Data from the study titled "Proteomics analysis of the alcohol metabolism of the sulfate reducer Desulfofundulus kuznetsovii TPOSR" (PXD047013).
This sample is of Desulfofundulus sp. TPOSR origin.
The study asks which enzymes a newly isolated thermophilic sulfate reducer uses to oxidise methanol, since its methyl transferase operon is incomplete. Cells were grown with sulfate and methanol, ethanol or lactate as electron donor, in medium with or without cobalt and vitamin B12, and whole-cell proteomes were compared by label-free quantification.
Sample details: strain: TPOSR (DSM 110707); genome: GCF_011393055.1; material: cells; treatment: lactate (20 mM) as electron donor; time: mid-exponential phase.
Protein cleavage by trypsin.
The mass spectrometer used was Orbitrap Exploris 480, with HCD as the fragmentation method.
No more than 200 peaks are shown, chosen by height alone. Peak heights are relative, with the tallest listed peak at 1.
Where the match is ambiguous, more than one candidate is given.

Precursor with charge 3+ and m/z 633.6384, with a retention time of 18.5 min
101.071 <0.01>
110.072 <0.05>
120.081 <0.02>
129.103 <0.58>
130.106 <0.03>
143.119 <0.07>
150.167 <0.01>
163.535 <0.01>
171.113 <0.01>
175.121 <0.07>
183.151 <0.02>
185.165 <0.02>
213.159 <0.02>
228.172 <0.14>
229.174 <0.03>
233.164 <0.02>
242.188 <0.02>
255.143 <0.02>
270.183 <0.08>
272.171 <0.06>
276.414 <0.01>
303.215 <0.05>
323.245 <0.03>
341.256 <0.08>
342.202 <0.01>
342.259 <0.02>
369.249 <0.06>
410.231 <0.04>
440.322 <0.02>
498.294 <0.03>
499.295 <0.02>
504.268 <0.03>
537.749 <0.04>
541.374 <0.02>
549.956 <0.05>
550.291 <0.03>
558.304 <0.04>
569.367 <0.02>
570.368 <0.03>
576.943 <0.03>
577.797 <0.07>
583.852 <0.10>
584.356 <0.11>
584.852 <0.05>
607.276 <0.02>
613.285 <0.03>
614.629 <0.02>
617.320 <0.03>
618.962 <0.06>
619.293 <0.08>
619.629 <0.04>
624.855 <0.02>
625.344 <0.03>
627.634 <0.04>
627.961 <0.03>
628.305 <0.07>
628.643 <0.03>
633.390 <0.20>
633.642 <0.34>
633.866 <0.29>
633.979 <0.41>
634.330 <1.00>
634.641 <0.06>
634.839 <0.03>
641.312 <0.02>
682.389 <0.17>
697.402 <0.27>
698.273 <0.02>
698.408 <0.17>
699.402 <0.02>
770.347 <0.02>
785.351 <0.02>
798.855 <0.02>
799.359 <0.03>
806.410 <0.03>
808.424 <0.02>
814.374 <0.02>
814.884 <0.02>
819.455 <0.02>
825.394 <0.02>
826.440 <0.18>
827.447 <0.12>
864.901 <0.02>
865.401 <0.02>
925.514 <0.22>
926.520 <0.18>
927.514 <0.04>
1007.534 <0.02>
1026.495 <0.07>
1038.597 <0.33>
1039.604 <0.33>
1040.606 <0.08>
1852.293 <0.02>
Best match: none found
Neutral mass: 1897.893 Da